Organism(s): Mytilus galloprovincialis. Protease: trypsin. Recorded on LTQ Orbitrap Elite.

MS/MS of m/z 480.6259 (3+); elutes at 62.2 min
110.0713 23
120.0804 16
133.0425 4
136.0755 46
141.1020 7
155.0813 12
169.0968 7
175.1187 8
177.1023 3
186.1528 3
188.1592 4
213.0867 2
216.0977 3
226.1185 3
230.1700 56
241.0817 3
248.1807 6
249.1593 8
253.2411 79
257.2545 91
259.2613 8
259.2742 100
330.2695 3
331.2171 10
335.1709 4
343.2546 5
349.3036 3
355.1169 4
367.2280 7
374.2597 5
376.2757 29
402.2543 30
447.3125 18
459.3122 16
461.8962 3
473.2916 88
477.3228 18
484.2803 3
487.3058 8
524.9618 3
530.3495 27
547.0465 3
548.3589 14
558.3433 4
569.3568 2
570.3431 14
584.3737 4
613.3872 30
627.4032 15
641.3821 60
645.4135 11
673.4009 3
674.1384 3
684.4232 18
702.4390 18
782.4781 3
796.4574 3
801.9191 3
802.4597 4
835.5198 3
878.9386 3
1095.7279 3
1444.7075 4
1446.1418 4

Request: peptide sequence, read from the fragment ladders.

A precursor at m/z 480.6259 with charge 3+ means a neutral mass of 1438.856 Da.

y ladder, starting at 19.018 for water plus a proton, read from the C-terminus:
y1 376.2757: +357.2579 = K(+229.16)
y2 477.3228: +101.0471 = T
y3 548.3589: +71.0361 = A
y4 645.4135: +97.0546 = P
y5 702.4390: +57.0255 = G
MH+ exceeds the last y ion by 737.42, corresponding to a gap, left open

b ions in order from the N-terminus, measured from a proton (1.007):
b1 331.2171: +330.2098 = T with the terminal +229.16
b2 402.2543: +71.0372 = A
b3 473.2916: +71.0373 = A
b4 570.3431: +97.0515 = P
b5 641.3821: +71.0390 = A

The complement of y 702.4390 lies 97.05 from b 641.3821: P

The peptide matched here is (tmt)-TAAPAPGPATK(tmt); its mass is calculated as 1438.855 Da.

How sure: firm
Assignments:
473.2916	b3
641.3821	b5
230.1700	tag ion
402.2543	b2
613.3872	a5
376.2757	y1
530.3495	y3-H2O
477.3228	y2
684.4232	y5-H2O
702.4390	y5
459.3122	y2-H2O
627.4032	y4-H2O
548.3589	y3
570.3431	b4
645.4135	y4
331.2171	b1
374.2597	a2
226.1185	int. APG